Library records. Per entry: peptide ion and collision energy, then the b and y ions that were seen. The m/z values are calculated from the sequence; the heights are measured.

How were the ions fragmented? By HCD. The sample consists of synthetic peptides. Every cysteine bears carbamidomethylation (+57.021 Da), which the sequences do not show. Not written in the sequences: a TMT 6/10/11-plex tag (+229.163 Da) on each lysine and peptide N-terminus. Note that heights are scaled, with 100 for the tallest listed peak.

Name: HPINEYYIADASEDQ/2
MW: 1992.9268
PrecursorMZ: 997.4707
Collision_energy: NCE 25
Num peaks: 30
147.076 9 y1
262.103 23 y2
367.229 30 b1
391.146 6 y3
464.282 1 b2
478.178 15 y4
549.215 8 y5
573.793 74 b7++
577.366 12 b3
630.335 39 b8++
664.242 7 y6
665.853 23 b9++
691.409 6 b4
723.367 100 b10++
735.279 13 y7
758.885 30 b11++
802.401 10 b12++
820.451 14 b5
848.363 6 y8
866.923 5 b13++
924.436 35 b14++
983.515 26 b6
1011.427 3 y9
1146.578 38 b7
1259.662 43 b8
1330.699 22 b9
1445.726 17 b10
1516.763 14 b11
1603.795 3 b12
1732.838 2 b13

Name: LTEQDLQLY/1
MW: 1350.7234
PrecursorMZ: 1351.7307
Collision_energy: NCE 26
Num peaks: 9
343.254 7 b1
444.302 6 b2
573.345 14 b3
701.403 14 b4
816.430 69 b5
929.514 49 b6
1009.484 1 y8
1057.573 100 b7
1170.657 99 b8

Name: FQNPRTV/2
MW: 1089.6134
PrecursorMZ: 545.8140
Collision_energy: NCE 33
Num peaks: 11
118.086 6 y1
219.134 29 y2
377.239 31 b1
436.751 94 b5++
472.288 29 y4
487.274 29 b6++
505.297 38 b2
586.331 15 y5
619.340 100 b3
714.389 24 y6
716.393 6 b4

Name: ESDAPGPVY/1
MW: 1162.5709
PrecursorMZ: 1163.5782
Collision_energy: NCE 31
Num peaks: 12
359.213 8 b1
378.202 6 y3
435.224 3 y4
446.245 5 b2
532.277 21 y5
561.272 100 b3
603.314 4 y6
632.309 65 b4
729.362 10 b5
786.383 19 b6
883.436 4 b7
982.504 16 b8

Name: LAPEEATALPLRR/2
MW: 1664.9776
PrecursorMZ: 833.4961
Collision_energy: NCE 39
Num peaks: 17
175.119 77 y1
331.220 3 y2
343.254 100 b1
414.291 49 b2
511.344 1 b3
541.357 3 y4
626.854 2 y11++
640.387 12 b4
654.441 1 y5
769.429 27 b5
840.466 9 b6
941.514 14 b7
1012.551 11 b8
1125.635 6 b9
1252.701 3 y11
1323.738 2 y12
1491.873 6 b12

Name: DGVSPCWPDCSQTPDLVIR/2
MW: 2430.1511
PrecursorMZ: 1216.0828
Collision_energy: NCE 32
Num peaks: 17
175.119 26 y1
288.203 5 y2
345.197 47 b1
387.271 5 y3
402.219 26 b2
500.355 79 y4
501.287 63 b3
588.319 100 b4
712.435 26 y6
813.483 11 y7
845.402 26 b6
922.427 5 y15++
1031.482 37 b7
1188.604 37 y10
1243.562 21 b9
1400.684 37 y12
1843.847 5 y15

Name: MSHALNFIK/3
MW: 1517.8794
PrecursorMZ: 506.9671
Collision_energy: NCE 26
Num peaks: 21
293.154 62 b3++
318.718 2 y3++
328.673 100 b4++
361.211 1 b1
375.739 2 y4++
376.276 62 y1
385.215 41 b5++
432.281 1 y5++
442.237 89 b6++
448.243 4 b2
489.360 61 y2
515.771 49 b7++
572.313 5 b8++
585.302 20 b3
636.428 41 y3
656.339 24 b4
750.471 61 y4
769.423 8 b5
863.555 13 y5
883.466 4 b6
934.592 1 y6